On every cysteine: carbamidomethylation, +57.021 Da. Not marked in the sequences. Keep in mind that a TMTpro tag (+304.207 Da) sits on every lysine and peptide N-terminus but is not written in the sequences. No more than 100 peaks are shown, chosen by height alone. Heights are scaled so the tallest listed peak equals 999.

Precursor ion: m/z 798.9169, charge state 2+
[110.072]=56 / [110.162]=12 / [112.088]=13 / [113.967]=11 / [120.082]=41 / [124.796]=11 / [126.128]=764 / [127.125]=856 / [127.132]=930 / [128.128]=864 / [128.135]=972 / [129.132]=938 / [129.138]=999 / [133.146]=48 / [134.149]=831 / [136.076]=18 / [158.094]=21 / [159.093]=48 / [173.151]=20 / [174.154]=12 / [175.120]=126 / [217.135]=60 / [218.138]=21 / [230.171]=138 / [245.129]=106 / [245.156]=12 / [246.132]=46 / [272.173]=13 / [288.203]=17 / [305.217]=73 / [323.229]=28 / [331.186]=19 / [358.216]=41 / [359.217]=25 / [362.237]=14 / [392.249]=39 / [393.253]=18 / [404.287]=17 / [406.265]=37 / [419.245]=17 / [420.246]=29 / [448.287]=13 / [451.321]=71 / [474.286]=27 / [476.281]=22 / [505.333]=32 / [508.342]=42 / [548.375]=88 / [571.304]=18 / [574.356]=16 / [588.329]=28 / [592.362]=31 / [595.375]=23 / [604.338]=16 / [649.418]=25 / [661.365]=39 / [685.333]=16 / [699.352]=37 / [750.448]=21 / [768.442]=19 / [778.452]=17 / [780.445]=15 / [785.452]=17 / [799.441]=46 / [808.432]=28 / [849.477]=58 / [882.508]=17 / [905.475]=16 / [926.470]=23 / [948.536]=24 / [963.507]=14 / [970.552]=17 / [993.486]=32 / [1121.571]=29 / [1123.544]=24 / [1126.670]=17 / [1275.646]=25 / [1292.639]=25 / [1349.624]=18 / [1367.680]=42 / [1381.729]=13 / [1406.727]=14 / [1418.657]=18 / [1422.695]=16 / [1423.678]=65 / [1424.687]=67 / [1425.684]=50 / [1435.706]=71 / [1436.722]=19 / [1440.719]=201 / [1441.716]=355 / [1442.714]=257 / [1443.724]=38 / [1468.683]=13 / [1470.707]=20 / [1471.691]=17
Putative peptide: GNQGFSNNWLR
Reliability: 99%
Modified residues: only the fixed ones | Calculated mass: 1595.8129 Da | Precursor error: +4.0 ppm | Backbone bonds with an ion: 9 of 10
Identified fragments:
112.088	imm. R-NH3
120.082	imm. F
126.128	tag reporter
127.125	tag reporter
127.132	tag reporter
128.128	tag reporter
128.135	tag reporter
129.132	tag reporter
129.138	tag reporter
133.146	tag reporter
134.149	tag reporter
158.094	y1-NH3
159.093	imm. W
175.120	y1
288.203	y2
305.217	tag ion
362.237	b1
448.287	a2
474.286	y3
476.281	b2
571.304	y4-NH3
588.329	y4
604.338	b3
661.365	b4
685.333	y5-NH3
808.432	b5
993.486	y8
1121.571	y9
1123.544	b8
1422.695	b10

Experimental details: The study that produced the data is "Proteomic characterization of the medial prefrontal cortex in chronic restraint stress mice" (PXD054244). Sampled organism(s): Mus musculus. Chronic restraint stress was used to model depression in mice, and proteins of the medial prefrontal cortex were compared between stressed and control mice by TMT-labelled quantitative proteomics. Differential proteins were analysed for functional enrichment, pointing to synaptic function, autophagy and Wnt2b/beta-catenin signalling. Conditions of this sample: material: medial prefrontal cortex. Proteins were cut into peptides with trypsin. Mass spectrometer: Orbitrap Fusion Lumos.